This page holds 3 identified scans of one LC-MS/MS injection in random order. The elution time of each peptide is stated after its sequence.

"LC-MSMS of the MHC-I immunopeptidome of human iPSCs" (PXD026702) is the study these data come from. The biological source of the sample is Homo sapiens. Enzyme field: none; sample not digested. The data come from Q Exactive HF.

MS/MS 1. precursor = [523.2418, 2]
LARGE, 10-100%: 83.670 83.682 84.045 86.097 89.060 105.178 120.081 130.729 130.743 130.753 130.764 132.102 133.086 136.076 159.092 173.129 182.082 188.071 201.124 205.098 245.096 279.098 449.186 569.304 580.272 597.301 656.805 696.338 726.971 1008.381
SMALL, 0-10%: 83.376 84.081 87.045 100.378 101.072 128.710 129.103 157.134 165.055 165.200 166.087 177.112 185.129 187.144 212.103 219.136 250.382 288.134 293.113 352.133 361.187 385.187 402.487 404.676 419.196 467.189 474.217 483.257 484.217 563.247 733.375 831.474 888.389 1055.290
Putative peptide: NPTGNLPM[+15.9949]W, 0.99
Explained peaks: 86.10 (immonium L/I), 159.09 (immonium W), 205.10 (y1), 212.10 (b2), 288.13 (y2-CH4SO), 352.13 (y2), 385.19 (y3-CH4SO), 449.19 (y3), 467.19 (b5-NH3), 483.26 (internal PTGNL), 484.22 (b5), 569.30 (a6), 580.27 (b6-NH3), 597.30 (b6)
Elution time: 65.3 minutes

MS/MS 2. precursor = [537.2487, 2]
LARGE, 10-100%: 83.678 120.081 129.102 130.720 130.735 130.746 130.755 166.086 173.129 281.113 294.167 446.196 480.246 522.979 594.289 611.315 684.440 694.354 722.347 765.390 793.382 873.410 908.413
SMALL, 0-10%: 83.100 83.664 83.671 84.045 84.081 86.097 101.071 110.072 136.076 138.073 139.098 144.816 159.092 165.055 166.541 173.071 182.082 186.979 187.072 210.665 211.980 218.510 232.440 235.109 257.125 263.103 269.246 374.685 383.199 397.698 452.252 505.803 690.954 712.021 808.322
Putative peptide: RHWGGQADF, 0.99
Explained peaks: 84.05 (immonium Q-NH3), 101.07 (immonium Q), 110.07 (immonium H), 120.08 (immonium F), 159.09 (immonium W), 166.09 (y1), 187.07 (internal AD), 257.13 (internal GQA), 263.10 (y2-H2O), 281.11 (y2), 294.17 (b2), 446.20 (b8-NH3 2+), 452.25 (a3), 480.25 (b3), 594.29 (b5), 694.35 (a6), 722.35 (b6), 765.39 (a7), 793.38 (b7), 908.41 (b8)
Elution time: 44.0 minutes

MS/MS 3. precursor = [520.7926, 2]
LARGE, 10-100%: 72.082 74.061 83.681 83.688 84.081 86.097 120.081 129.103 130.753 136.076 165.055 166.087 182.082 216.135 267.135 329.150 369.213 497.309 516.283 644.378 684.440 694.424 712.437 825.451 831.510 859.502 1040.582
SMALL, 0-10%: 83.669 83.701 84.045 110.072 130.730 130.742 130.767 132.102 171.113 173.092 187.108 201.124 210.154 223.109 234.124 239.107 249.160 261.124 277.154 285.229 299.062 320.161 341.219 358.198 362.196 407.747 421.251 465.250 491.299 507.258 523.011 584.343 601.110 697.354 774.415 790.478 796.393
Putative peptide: SKKPTGLFY, 0.99
Explained peaks: 74.06 (immonium T), 84.08 (immonium K-NH3), 86.10 (immonium L/I), 120.08 (immonium F), 136.08 (immonium Y), 171.11 (internal GL), 182.08 (y1), 216.14 (b2), 329.15 (y2), 369.21 (internal PTGL), 421.25 (b8-H2O 2+), 516.28 (internal PTGLF), 684.44 (a7), 694.42 (b7-H2O), 697.35 (y6), 712.44 (b7), 825.45 (y7), 831.51 (a8), 859.50 (b8), 1040.58 (precursor)
Elution time: 54.2 minutes